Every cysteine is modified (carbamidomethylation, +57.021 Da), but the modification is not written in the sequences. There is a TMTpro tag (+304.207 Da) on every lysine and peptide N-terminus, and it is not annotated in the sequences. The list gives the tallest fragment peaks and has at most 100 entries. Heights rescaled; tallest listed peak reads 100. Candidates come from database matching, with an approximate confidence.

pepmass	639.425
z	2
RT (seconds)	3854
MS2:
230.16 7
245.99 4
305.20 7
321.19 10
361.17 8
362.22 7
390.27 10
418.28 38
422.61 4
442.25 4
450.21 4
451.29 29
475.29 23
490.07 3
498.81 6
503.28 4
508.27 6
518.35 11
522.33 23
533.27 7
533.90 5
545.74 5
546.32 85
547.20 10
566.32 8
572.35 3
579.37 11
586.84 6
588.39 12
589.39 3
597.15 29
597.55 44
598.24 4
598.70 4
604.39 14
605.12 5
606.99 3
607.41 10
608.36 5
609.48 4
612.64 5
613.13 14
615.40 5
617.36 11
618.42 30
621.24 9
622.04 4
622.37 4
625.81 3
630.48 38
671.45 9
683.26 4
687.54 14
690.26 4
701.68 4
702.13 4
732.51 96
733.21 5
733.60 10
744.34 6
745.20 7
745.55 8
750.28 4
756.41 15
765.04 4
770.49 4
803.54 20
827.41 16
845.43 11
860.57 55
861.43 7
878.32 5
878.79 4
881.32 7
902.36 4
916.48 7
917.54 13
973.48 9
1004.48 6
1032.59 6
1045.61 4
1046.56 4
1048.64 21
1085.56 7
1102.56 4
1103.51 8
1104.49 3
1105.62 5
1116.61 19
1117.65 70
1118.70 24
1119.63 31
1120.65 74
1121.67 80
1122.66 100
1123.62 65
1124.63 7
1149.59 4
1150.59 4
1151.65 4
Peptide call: LGAPIAK
P(correct): 0.90
Other contenders: nothing close
Elemental formula: C47[13C]14H106N10[15N]4O14
Monoisotopic mass: 1276.8364 Da
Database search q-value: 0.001
Source protein: Cell division protein FtsI [Peptidoglycan synthetase] (KY5_3768, A0A291QBA4)
Protein positions: 476-482
Precursor neutral mass: 1276.835 Da
Order not shown by the fragments: P4-I5
What each peak is: [(451.29, "y1 +K"), (522.33, "y2 +A"), (732.51, "y4 +PI"), (803.54, "y5 +A"), (860.57, "y6 +G"), (418.28, "b1 +L"), (475.29, "b2 +G"), (546.32, "b3 +A"), (756.41, "b5 +PI"), (827.41, "b6 +A"), (617.36, "y3-H2O"), (618.42, "y3-NH3"), (390.27, "a1"), (518.35, "a3"), (615.40, "a4"), (630.48, "precursor-H2O(2+)"), (547.20, "b3 M+1"), (861.43, "y6 M+1")]

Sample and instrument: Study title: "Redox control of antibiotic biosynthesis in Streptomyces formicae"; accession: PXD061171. The sample analysed here came from Streptomyces formicae. Conditions of this sample: material: whole-cell biomass; medium: SFM agar; time: 5 days growth. Cleavage enzyme: trypsin. MS2 spectra: CID, acquired on Orbitrap Eclipse. The fragment scans are low resolution (about ±0.5 m/z).